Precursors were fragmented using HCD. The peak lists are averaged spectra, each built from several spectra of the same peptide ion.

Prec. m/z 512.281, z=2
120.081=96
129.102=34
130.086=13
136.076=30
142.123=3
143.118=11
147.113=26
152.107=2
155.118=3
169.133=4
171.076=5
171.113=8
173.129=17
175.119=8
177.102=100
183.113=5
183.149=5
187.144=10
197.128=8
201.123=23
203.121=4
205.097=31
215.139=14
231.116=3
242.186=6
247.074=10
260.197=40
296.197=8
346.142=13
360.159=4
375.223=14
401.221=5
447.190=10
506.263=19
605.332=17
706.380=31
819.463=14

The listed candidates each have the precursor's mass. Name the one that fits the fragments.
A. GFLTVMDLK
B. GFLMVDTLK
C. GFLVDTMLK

A; GFLTVMDLK. The b and y ions that match come to 8 for A, 5 for B and 5 for C.

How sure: 99%
Assigned peaks: {"120.081": "imm. F", "129.102": "y1-H2O", "130.086": "y1-NH3", "147.113": "y1", "173.129": "int. TV-CO", "177.102": "a2", "183.113": "int. TV-H2O", "187.144": "int. LT-CO", "197.128": "int. LT-H2O", "201.123": "int. TV", "203.121": "int. VM-CO", "205.097": "b2", "215.139": "int. LT", "231.116": "int. VM", "242.186": "y2-H2O", "247.074": "int. MD", "260.197": "y2", "346.142": "int. VMD", "360.159": "int. MDL", "375.223": "y3", "401.221": "b4-H2O", "447.190": "int. TVMD", "506.263": "y4", "605.332": "y5", "706.380": "y6", "819.463": "y7"}